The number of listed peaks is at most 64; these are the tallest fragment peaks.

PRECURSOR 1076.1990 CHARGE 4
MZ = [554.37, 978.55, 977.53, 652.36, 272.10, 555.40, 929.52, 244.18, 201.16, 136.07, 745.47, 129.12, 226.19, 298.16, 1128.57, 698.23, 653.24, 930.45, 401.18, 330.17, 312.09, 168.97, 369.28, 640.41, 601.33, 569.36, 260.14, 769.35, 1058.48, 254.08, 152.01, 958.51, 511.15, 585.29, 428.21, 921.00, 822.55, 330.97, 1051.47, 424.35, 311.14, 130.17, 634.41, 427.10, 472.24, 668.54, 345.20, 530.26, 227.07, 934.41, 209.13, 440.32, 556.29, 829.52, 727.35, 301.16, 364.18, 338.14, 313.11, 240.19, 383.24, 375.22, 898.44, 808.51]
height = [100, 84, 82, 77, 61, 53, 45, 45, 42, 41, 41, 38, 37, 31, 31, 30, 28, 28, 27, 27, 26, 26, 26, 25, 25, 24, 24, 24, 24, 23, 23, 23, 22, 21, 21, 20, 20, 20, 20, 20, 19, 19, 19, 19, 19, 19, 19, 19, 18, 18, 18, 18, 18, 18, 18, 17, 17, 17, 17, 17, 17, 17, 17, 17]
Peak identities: nothing assigned
Possible identities: no reliable match
Precursor neutral mass: 4300.767 Da

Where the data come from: Material from Mus musculus was analysed. Acquisition was done on Orbitrap Fusion Lumos. Expect fragment mass errors of up to 0.5 m/z.